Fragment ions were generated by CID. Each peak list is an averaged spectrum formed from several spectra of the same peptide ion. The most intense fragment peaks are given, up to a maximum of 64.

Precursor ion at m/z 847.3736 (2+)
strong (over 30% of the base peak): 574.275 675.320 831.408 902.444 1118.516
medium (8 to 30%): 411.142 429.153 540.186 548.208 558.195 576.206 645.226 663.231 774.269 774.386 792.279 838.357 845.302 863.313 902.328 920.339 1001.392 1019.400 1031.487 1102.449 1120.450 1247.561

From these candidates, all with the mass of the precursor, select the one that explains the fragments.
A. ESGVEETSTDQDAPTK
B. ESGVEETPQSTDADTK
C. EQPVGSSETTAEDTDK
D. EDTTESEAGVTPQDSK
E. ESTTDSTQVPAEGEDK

Choice D (EDTTESEAGVTPQDSK). Matched ions (b and y): 1 for A, 0 for B, 0 for C, 15 for D and 0 for E.

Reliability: 0.99
Peak assignments: 429.153 (b4-18), 548.208 (a5), 558.195 (b5-18), 574.275 (y5), 576.206 (b5), 645.226 (b6-18), 663.231 (b6), 675.320 (y6), 774.269 (b7-18), 774.386 (y7), 792.279 (b7), 831.408 (y8), 838.357 (prec-18(2+)), 845.302 (b8-18), 863.313 (b8), 902.328 (b9-18), 902.444 (y9), 920.339 (b9), 1001.392 (b10-18), 1019.400 (b10), 1031.487 (y10), 1118.516 (y11), 1120.450 (b11), 1247.561 (y12)